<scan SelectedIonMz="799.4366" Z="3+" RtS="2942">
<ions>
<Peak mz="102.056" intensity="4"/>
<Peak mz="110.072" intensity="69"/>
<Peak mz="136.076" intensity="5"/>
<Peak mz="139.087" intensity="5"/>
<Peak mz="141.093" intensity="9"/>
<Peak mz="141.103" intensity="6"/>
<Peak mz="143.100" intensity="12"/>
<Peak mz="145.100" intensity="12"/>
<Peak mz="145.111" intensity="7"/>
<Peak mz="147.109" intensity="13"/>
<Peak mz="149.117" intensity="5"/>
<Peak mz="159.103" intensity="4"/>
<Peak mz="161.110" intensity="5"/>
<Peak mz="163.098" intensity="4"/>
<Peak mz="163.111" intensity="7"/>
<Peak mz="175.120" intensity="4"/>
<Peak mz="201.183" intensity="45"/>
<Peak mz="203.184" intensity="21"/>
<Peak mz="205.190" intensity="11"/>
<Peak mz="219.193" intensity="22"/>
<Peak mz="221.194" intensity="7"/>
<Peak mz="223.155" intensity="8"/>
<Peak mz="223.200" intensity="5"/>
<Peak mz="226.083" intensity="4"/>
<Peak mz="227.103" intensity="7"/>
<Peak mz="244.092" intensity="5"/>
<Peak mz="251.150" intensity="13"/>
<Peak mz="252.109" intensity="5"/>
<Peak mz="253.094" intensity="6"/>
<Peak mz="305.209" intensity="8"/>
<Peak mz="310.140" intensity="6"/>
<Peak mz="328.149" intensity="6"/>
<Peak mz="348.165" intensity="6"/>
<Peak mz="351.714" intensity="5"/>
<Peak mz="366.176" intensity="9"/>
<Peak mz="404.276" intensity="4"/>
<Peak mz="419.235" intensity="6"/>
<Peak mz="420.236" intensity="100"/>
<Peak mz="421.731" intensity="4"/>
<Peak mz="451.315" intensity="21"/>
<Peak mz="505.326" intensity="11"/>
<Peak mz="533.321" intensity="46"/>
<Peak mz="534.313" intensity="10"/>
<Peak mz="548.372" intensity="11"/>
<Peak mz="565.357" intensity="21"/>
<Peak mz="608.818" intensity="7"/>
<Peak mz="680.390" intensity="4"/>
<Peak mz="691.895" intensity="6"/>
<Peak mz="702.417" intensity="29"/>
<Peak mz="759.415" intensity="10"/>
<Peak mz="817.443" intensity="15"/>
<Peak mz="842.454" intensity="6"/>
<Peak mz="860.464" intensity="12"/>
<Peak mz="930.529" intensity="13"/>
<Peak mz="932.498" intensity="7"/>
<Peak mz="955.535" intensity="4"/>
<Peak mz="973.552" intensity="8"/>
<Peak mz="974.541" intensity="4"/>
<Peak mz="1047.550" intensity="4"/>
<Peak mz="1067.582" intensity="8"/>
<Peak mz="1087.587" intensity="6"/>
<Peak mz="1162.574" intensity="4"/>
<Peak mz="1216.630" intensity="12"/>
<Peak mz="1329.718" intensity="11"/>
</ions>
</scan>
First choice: (itraq8)-DLPETLNELHLDHNK(itraq8)
Probability: 0.99
Modifications: an iTRAQ 8-plex tag on the N-terminus and an iTRAQ 8-plex tag on K15; Molecular formula: C91[13C]14H170N28[15N]2O33; Intensity explained: 64%; Backbone bonds with an ion: 13 of 14; Protein: Biglycan (BGN, P21810); Organism: Homo sapiens; Neutral mass: 2395.288 Da; Order not fixed by the main ion series: P3-E4
What each peak is: immonium E at 102.056, immonium H at 110.072, internal LH-CO at 223.155, internal NE-H2O at 226.083, internal PE at 227.103, internal NE at 244.092, internal LH at 251.150, internal HN at 252.109, internal DH at 253.094, tag ion at 305.209, internal PET-H2O at 310.140, internal PET at 328.149, y3 2+ at 351.714, internal HLD at 366.176, b1 at 420.236, y1 at 451.315, a2 at 505.326, b2 at 533.321, y2 at 565.357, y3 at 702.417, b4 at 759.415, y4 at 817.443, b5-H2O at 842.454, b5 at 860.464, y5 at 930.529, y13 2+ at 932.498, b6-H2O at 955.535, b6 at 973.552, y6 at 1067.582, b7 at 1087.587, b8 at 1216.630, b9 at 1329.718

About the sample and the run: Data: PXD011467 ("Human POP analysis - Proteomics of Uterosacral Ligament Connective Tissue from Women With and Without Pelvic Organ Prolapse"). The origin of the sample is Homo sapiens. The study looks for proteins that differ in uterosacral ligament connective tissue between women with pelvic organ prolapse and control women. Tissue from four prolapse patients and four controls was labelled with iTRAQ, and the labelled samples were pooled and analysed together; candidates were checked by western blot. Experimental condition: material: uterosacral ligament connective tissue. Proteins were cut into peptides with trypsin. The instrument was Q Exactive.